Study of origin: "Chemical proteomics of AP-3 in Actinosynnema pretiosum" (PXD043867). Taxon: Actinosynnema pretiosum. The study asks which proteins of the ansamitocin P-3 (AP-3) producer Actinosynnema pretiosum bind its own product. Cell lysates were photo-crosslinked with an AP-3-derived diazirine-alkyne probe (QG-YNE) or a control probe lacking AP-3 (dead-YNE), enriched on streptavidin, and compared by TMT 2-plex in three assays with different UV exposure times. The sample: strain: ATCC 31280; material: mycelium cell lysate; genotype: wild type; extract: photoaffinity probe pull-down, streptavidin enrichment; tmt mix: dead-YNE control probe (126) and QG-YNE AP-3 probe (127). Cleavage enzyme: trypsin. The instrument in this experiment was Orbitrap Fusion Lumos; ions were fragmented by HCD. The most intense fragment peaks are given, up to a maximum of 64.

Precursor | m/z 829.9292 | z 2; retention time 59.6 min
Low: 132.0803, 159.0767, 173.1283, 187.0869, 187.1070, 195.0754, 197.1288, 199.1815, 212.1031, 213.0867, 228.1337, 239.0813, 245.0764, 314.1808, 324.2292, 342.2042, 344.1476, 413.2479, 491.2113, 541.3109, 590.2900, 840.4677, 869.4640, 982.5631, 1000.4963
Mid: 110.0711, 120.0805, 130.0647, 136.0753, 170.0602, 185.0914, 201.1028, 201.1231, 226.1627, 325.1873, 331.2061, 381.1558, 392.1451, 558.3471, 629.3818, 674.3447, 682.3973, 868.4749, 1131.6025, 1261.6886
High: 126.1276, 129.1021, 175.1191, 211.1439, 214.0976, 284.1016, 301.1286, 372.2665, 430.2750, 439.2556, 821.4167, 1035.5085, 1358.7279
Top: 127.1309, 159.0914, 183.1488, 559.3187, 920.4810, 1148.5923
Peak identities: 175.1191 is y1 | 331.2061 is y3 | 430.2750 is y4 | 559.3187 is y5 | 674.3447 is y6 | 821.4167 is y7 | 920.4810 is y8 | 1035.5085 is y9 | 1148.5923 is y10 | 1358.7279 is y12 | 301.1286 is b2 | 314.1808 is y3-NH3 | 413.2479 is y4-NH3 | 541.3109 is y5-H2O | 284.1016 is b2-NH3 | 381.1558 is b3-NH3 | 183.1488 is PI-CO internal | 211.1439 is PI internal | 212.1031 is NP internal | 245.0764 is DE internal | 324.2292 is PIL internal | 325.1873 is NPI internal | 342.2042 is ILD internal | 392.1451 is FDE internal | 439.2556 is PILD internal | 491.2113 is VFDE internal | 120.0805 is Imm-F | 159.0914 is Imm-W
Best match: WNPILDVFDEVGVR, 99%
PTMs: none
Molecular formula: C77H115N19O22
Calculated monoisotopic mass: 1657.8464 Da
Precursor mass error: -1.5 ppm
Intensity explained: 62%
Backbone bonds with an ion: 10 of 13
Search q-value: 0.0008
From protein: Sugar phosphate isomerase/epimerase (KCV87_08505, A0AA45LAK8)
Organism: Actinosynnema pretiosum
Observed mass: 1657.844 Da